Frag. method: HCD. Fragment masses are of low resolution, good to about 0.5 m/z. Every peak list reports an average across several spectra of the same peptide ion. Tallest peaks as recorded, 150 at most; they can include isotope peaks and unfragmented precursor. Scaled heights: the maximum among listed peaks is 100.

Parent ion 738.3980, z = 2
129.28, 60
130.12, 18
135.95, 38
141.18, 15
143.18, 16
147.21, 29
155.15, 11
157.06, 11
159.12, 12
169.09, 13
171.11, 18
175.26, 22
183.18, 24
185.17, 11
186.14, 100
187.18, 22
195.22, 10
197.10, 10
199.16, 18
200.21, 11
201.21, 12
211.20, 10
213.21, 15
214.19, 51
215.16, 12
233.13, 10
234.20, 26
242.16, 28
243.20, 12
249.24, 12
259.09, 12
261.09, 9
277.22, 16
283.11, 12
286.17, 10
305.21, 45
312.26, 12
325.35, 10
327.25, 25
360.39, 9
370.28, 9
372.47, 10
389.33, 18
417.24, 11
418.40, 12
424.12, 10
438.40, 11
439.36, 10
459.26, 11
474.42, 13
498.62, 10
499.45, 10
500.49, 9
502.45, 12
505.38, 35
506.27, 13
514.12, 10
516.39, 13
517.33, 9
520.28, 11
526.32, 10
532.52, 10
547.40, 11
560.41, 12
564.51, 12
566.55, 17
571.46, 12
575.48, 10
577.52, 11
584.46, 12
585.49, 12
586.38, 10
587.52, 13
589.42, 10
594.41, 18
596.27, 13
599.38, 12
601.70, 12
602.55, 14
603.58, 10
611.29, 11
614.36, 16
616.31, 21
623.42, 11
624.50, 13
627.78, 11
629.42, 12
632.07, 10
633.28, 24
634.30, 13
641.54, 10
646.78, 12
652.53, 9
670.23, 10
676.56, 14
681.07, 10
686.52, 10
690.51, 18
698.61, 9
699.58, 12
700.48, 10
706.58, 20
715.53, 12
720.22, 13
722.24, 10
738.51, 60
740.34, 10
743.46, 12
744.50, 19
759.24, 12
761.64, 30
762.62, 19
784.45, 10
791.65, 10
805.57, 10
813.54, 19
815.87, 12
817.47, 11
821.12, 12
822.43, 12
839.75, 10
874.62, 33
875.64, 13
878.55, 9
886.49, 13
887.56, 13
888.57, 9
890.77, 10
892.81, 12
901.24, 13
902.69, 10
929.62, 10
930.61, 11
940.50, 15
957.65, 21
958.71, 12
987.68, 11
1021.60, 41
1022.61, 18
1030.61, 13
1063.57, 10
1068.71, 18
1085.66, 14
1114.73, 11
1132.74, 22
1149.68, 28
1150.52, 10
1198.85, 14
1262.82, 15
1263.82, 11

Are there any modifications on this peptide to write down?
Yes (oxidation on M5).

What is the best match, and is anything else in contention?
NVLQM[+15.9949]LQQSIASK (near certain, 99%)

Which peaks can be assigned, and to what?
147.21  y1 +K
234.20  y2 +S
305.21  y3 +A
418.40  y4 +I
505.38  y5 +S
761.64  y7 +QQ
874.62  y8 +L
1021.60  y9 +M[+15.9949]
1149.68  y10 +Q
1262.82  y11 +L
214.19  b2 +NV
327.25  b3 +L
715.53  b6 +QM[+15.9949]L
129.28  y1-18
744.50  y7-17
197.10  b2-17
186.14  a2
506.27  y5 iso1
762.62  y7 iso1
875.64  y8 iso1
1022.61  y9 iso1
1150.52  y10 iso1
1263.82  y11 iso1

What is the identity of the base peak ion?
m/z 186.14 is identified as a2, representing the first 2 residues (NV), charge 1+, minus CO.

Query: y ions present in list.
y1, y2, y3, y4, y5, y7, y8, y9, y10 and y11.